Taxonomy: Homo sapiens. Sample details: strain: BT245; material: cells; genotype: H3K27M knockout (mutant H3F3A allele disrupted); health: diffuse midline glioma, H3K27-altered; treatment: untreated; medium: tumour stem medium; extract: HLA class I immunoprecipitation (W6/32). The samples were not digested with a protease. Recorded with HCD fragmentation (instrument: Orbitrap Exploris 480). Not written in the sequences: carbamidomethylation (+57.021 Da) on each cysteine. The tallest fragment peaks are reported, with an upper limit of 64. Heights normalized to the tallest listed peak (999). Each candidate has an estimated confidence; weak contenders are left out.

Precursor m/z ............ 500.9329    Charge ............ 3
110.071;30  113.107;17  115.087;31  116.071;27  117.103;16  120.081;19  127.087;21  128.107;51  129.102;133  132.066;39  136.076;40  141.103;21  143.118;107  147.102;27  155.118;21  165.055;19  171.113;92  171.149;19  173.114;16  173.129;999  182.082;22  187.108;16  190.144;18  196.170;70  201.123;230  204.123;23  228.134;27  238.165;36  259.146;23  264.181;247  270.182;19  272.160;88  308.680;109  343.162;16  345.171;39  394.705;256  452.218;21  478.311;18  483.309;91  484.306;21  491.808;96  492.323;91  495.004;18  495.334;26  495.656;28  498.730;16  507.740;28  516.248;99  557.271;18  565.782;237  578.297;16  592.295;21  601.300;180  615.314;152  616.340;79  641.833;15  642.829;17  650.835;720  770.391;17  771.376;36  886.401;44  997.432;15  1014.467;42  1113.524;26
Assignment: SIAVVQDGDGRREV
Chance of being right: 0.99
Other contenders: n/a
Chemical formula: C61H105N21O23
Protein: Band 4.1-like protein 2 (EPB41L2, O43491)
Residues: 583-596
Organism: Homo sapiens
Neutral mass: 1499.777 Da
Peak labels:
110.071;30(unassigned)  113.107;17(unassigned)  115.087;31(unassigned)  116.071;27(unassigned)  117.103;16(unassigned)  120.081;19(unassigned)  127.087;21(unassigned)  128.107;51(unassigned)  129.102;133(unassigned)  132.066;39(unassigned)  136.076;40(unassigned)  141.103;21(unassigned)  143.118;107(internal-AV-CO)  147.102;27(unassigned)  155.118;21(unassigned)  165.055;19(unassigned)  171.113;92(internal-AV)  171.149;19(unassigned)  173.114;16(unassigned)  173.129;999(a(2))  182.082;22(unassigned)  187.108;16(unassigned)  190.144;18(unassigned)  196.170;70(unassigned)  201.123;230(b(2))  204.123;23(unassigned)  228.134;27(internal-VQ)  238.165;36(unassigned)  259.146;23(unassigned)  264.181;247(unassigned)  270.182;19(internal-AVV)  272.160;88(b(3))  308.680;109(y(5)²⁺)  343.162;16(internal-VQD)  345.171;39(unassigned)  394.705;256(y(7)²⁺)  452.218;21(y(8)²⁺)  478.311;18(unassigned)  483.309;91(unassigned)  484.306;21(unassigned)  491.808;96(unassigned)  492.323;91(unassigned)  495.004;18(unassigned)  495.334;26(unassigned)  495.656;28(unassigned)  498.730;16(unassigned)  507.740;28(unassigned)  516.248;99(y(9)²⁺)  557.271;18(y(10)-NH3²⁺)  565.782;237(y(10)²⁺)  578.297;16(unassigned)  592.295;21(unassigned)  601.300;180(unassigned)  615.314;152(y(11)²⁺)  616.340;79(unassigned)  641.833;15(y(12)-H2O²⁺)  642.829;17(unassigned)  650.835;720(y(12)²⁺)  770.391;17(unassigned)  771.376;36(y(7)-NH3)  886.401;44(y(8)-NH3)  997.432;15(unassigned)  1014.467;42(y(9)-NH3)  1113.524;26(y(10)-NH3)